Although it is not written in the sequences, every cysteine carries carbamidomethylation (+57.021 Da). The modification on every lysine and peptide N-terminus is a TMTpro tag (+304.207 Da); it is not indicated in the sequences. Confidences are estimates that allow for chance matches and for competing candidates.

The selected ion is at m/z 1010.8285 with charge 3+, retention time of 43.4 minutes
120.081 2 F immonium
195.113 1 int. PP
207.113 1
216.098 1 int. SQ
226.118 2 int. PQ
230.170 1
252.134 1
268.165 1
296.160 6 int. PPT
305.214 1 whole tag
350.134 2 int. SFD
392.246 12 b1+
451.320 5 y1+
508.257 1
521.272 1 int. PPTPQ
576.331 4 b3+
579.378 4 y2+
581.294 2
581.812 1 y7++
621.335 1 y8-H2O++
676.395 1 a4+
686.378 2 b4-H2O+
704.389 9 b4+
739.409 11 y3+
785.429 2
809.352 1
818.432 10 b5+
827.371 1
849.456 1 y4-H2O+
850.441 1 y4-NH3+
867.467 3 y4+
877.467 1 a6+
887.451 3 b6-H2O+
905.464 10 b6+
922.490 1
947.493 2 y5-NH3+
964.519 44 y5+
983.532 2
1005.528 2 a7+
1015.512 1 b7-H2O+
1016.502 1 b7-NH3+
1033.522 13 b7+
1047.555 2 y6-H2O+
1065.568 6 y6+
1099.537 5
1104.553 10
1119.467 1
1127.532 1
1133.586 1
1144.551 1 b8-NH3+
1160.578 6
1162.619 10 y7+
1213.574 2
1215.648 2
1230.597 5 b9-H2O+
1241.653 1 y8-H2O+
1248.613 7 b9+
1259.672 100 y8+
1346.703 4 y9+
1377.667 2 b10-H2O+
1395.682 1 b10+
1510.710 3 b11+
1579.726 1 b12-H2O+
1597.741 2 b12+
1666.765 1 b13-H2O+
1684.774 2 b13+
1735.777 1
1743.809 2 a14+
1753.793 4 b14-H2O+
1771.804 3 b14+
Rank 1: SPSQNSQQSFDSSSPPTPQCQK (confidence 0.99)
PTMs: only the fixed ones
Elemental formula: C114[13C]14H202N32[15N]4O46S
Calculated monoisotopic mass: 3029.4646 Da
Precursor error: -0.3 ppm
Share of listed intensity explained: 88%
Species: Rattus norvegicus
Precursor neutral mass: 3029.464 Da
Residues the ladder does not order: P2-S3, Q8-S9

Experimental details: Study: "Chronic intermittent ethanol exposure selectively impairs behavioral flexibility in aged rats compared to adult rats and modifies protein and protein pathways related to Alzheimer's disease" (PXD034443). This sample is of Rattus norvegicus origin. enzyme=trypsin. What were the spectra measured on? Q Exactive HF.